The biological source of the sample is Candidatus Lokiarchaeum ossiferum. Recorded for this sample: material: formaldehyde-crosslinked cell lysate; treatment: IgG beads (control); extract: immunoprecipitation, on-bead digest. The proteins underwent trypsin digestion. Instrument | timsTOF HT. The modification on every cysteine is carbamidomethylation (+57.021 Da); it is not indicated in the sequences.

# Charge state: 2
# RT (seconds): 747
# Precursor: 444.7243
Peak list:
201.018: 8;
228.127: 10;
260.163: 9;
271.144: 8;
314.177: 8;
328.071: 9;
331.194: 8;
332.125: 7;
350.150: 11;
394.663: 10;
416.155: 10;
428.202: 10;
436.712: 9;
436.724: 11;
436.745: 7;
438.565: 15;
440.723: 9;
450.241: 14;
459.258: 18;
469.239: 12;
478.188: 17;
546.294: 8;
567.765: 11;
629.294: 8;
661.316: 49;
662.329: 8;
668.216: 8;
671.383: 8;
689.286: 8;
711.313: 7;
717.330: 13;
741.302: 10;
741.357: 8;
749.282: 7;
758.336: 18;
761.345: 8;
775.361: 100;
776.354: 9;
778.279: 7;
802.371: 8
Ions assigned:
mz,ion
260.163,y2
331.194,y3
459.258,y4
546.294,y5
661.316,y6
775.361,y7
629.294,b6
314.177,y3-17
758.336,y7-17
Call: LNDSQAP(+15.99)K
P(correct): 0.75
Neutral mass: 887.434 Da